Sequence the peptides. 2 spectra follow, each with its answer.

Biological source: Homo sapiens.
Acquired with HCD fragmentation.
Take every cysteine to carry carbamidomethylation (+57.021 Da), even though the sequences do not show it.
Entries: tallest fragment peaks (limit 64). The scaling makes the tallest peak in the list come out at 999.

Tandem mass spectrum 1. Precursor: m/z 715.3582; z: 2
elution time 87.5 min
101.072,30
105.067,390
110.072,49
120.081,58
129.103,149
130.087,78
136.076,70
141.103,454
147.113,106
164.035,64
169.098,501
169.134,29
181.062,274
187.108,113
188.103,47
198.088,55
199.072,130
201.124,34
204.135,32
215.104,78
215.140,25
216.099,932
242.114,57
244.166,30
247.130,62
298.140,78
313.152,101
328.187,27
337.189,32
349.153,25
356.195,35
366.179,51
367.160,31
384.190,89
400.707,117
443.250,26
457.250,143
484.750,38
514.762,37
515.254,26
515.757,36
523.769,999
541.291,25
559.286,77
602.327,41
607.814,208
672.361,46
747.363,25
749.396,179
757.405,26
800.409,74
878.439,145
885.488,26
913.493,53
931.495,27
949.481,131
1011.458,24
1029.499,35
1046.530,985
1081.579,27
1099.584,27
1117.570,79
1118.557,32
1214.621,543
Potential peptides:
  SQPAPAEFRAQLD (prob. 99%)
Molecular formula: C62H96N18O21
Calculated mass: 1428.6997 Da
Neutral mass: 1428.702 Da
Stretches of unproven order: S1-Q2, R9-Q11, L12-D13
Assigned peaks: 523.769 (y9^2+), 1046.530 (y9), 216.099 (b2), 1214.621 (y11), 169.098 (internal PA), 141.103 (internal PA-CO), 607.814 (y11^2+), 749.396 (y6), 878.439 (y7), 949.481 (y8), 199.072 (b2-NH3), 313.152 (b3), 384.190 (b4), 1117.570 (y10), 298.140 (internal PAE), 559.286 (y10^2+), 247.130 (y2), 120.081 (imm. F), 198.088 (b2-H2O), 366.179 (b4-H2O), 188.103 (a2), 602.327 (y5), 514.762 (y9-H2O^2+), 1029.499 (y9-NH3), 356.195 (a4), 337.189 (internal PAPA), 367.160 (b4-NH3), 101.072 (imm. Q), 515.254 (y9-NH3^2+)

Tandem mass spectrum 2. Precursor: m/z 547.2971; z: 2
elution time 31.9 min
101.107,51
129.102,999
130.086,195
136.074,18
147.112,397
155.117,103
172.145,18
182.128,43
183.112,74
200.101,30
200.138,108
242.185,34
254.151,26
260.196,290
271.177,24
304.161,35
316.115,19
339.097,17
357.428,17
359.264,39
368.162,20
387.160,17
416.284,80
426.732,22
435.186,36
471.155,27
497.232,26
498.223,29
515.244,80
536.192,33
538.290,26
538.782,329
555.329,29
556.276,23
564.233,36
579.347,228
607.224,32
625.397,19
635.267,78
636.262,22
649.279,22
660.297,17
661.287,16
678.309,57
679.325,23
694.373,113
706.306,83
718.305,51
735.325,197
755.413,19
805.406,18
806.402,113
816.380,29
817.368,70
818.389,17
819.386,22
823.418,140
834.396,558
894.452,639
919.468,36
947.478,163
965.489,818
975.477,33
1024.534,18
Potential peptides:
  KAAEDYGVIK (prob. 99%)
Molecular formula: C49H80N12O16
Calculated mass: 1092.5815 Da
Neutral mass: 1092.580 Da
Stretches of unproven order: none
Assigned peaks: 129.102 (y1-H2O), 965.489 (y9), 894.452 (y8), 834.396 (b8), 147.112 (y1), 538.782 (parent-NH3^2+), 260.196 (y2), 579.347 (y5), 735.325 (b7), 130.086 (y1-NH3), 947.478 (b9), 823.418 (y7), 806.402 (a8), 694.373 (y6), 200.138 (b2), 515.244 (b5), 416.284 (y4), 183.112 (b2-NH3), 817.368 (b8-NH3), 678.309 (b6), 718.305 (b7-NH3), 101.107 (a1), 182.128 (b2-H2O), 359.264 (y3), 435.186 (internal DYGV), 242.185 (y2-H2O), 816.380 (b8-H2O), 497.232 (b5-H2O), 538.290 (parent-H2O^2+), 254.151 (b3-NH3), 271.177 (b3), 316.115 (internal AED), 805.406 (y7-H2O), 136.074 (imm. Y), 172.145 (a2), 660.297 (b6-H2O)